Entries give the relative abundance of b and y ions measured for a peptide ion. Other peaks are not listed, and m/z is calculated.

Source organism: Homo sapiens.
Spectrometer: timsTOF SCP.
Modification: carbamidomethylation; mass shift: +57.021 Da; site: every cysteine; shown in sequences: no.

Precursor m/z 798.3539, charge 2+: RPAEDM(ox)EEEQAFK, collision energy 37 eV
294.181	94 (y2)
365.218	78 (y3)
454.241	28 (b4)
569.268	100 (b5)
622.320	62 (y5)
845.346	67 (b7)
974.388	62 (b8)
1103.431	25 (b9)
1142.467	38 (y9)
1302.527	62 (b11)
1342.547	22 (y11)

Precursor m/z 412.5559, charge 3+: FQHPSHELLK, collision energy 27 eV
260.197	68 (y2)
276.134	55 (b2)
367.672	54 (b6²⁺)
373.281	100 (y3)
412.237	91 (y7²⁺)
413.193	72 (b3)
432.193	79 (b7²⁺)
502.324	83 (y4)
510.246	59 (b4)
639.382	42 (y5)
726.414	71 (y6)
734.337	37 (b6)
823.467	53 (y7)
863.379	52 (b7)
976.464	38 (b8)

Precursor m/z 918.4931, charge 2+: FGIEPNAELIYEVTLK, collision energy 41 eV
260.197	44 (y2)
318.181	100 (b3)
361.245	77 (y3)
447.224	89 (b4)
460.313	83 (y4)
544.277	69 (b5)
589.356	48 (y5)
658.320	84 (b6)
729.357	24 (b7)
752.419	35 (y6)
858.399	93 (b8)
865.503	55 (y7)
978.587	39 (y8)
1084.567	59 (b10)
1107.630	34 (y9)
1178.667	42 (y10)
1292.710	45 (y11)
1389.762	59 (y12)

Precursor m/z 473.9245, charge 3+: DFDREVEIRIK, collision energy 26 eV
521.822	100 (y8²⁺)
529.382	58 (y4)
658.425	46 (y5)
663.273	39 (b5)
762.342	72 (b6)

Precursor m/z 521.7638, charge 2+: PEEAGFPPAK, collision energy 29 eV
315.203	68 (y3)
412.255	38 (y4)
631.272	100 (b6)
687.382	64 (y7)
816.425	62 (y8)
945.468	77 (y9)

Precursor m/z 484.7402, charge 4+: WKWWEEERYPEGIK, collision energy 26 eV
317.218	72 (y3)
431.743	76 (y7²⁺)
496.264	38 (y8²⁺)
501.261	49 (b3)
560.785	11 (y9²⁺)
625.307	47 (y10²⁺)
718.346	70 (y11²⁺)
745.846	73 (b10²⁺)
811.386	100 (y12²⁺)
816.383	41 (b5)
1249.606	34 (y10)

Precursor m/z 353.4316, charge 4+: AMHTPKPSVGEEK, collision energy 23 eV
276.155	59 (y2)
333.673	84 (b6²⁺)
340.144	47 (b3)
373.190	100 (y7²⁺)
382.200	61 (b7²⁺)
405.198	74 (y3)
425.716	39 (b8²⁺)
441.191	37 (b4)
462.219	58 (y4)
538.244	58 (b5)
648.320	56 (y6)
666.339	70 (b6)
745.373	74 (y7)

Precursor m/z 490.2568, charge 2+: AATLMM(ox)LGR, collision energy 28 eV
244.129	83 (b3)
345.224	51 (y3)
357.213	59 (b4)
492.260	41 (y4)
623.300	100 (y5)
736.384	43 (y6)
837.432	64 (y7)

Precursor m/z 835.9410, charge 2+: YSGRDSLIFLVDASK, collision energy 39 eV
234.145	60 (y2)
305.182	54 (y3)
420.209	53 (y4)
519.277	85 (y5)
579.252	54 (b5)
632.361	100 (y6)
666.284	10 (b6)
779.368	33 (b7)
779.430	55 (y7)
892.452	74 (b8)
892.514	38 (y8)
1039.521	32 (b9)
1092.630	41 (y10)
1366.700	48 (b12)